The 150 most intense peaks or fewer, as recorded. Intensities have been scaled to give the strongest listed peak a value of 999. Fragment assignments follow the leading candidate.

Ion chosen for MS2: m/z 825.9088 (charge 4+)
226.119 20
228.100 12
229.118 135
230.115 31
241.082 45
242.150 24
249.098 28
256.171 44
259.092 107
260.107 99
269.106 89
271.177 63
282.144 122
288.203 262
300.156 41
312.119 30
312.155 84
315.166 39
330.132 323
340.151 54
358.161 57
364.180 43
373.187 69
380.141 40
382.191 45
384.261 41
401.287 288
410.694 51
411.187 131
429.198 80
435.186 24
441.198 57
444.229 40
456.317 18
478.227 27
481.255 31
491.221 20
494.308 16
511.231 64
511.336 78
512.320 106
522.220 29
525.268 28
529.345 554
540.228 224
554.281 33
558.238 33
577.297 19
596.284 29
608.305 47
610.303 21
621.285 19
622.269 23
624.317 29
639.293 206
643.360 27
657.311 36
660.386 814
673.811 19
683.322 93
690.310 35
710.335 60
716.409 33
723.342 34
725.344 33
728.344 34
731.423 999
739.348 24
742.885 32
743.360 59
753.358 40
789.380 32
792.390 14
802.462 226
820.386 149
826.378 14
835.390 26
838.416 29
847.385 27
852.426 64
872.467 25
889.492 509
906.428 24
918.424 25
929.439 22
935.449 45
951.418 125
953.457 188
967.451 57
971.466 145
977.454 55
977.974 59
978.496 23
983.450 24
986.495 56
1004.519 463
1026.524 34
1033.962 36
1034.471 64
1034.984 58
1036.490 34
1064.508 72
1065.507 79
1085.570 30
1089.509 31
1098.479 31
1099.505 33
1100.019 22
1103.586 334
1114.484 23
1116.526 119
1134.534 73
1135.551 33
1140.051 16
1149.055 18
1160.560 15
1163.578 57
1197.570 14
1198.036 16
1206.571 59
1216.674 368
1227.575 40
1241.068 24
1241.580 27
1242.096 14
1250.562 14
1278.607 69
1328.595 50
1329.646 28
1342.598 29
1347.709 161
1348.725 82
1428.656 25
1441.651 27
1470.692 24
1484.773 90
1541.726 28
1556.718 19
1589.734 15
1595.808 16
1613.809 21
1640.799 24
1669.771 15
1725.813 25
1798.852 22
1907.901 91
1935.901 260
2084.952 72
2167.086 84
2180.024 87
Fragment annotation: 288.203 (y2 +IR), 401.287 (y3 +L), 529.345 (y4 +Q), 660.386 (y5 +M), 731.423 (y6 +A), 802.462 (y7 +A), 889.492 (y8 +S), 1004.519 (y9 +D), 1103.586 (y10 +V), 1216.674 (y11 +L), 1347.709 (y12 +M), 1484.773 (y13 +H), 742.885 (y13^2), 1613.809 (y14 +E), 2167.086 (y19), 229.118 (b2 +EV), 300.156 (b3 +A), 429.198 (b4 +E), 558.238 (b5 +E), 657.311 (b6 +V), 728.344 (b7 +A), 971.466 (b9 +KD), 1134.534 (b10 +Y), 673.811 (b12^2 +PD), 723.342 (b13^2 +V), 977.454 (b17^2), 2084.952 (b18 +M), 1149.055 (b20^2 +LV), 1206.571 (b21^2 +D), 967.451 (b26^3), 271.177 (y2-NH3), 384.261 (y3-NH3), 511.336 (y4-H2O), 512.320 (y4-NH3), 643.360 (y5-NH3), 872.467 (y8-NH3), 1085.570 (y10-H2O), 1595.808 (y14-H2O), 1026.524 (y18-H2O^2), 282.144 (b3-H2O), 411.187 (b4-H2O), 540.228 (b5-H2O), 639.293 (b6-H2O), 710.335 (b7-H2O), 953.457 (b9-H2O), 1116.526 (b10-H2O), 1328.595 (b12-H2O), 1428.656 (b13-NH3), 1556.718 (b14-H2O), 1798.852 (b16-H2O), 1935.901 (b17-H2O), 1033.962 (b18-H2O^2), 1034.471 (b18-NH3^2), 2180.024 (b19-H2O), 1140.051 (b20-H2O^2), 1197.570 (b21-H2O^2), 1241.068 (b22-H2O^2), 1441.651 (b26-H2O^2), 230.115 (internal SAA), 241.082 (internal EE-H2O), 242.150 (internal QL), 259.092 (internal EE), 260.107 (internal MQ), 269.106 (internal HM), 312.119 (internal AEE-H2O), 312.155 (internal PDV), 315.166 (internal AKD), 330.132 (internal AEE), 340.151 (internal EEV-H2O), 358.161 (internal EEV), 373.187 (internal MQL), 382.191 (internal HML), 441.198 (internal PDVE), 444.229 (internal AMQL), 478.227 (internal AKDY), 481.255 (internal HMLV), 511.231 (internal LEHM), 554.281 (internal PDVEL), 683.322 (internal PDVELE), 1241.580 (b22-H2O^2 iso1)
What it could be:
1. EVAEEVAKDYPDVELEHMLVDSAAMQLIR: 0.99
Modifications: none
Chemical formula: C143H230N36O49S2
Theoretical neutral mass: 3299.6054 Da
Precursor mass error: +0.2 ppm
Backbone bonds with an ion: 23 of 28
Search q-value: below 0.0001
Species: Priestia megaterium
Precursor neutral mass: 3299.606 Da
Stretches of unproven order: E1-V2, K8-D9, P11-D12, E14-L15, I28-R29

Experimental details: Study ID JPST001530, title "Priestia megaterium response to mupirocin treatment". This sample is of Priestia megaterium NBRC 15308 = ATCC 14581 origin. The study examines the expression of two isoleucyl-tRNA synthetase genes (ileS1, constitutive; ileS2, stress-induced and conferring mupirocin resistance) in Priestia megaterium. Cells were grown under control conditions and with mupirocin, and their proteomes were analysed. Recorded for this sample: strain: NBRC 15308 (ATCC 14581). Peptides were produced with trypsin as the protease. Acquisition instrument: Q Exactive.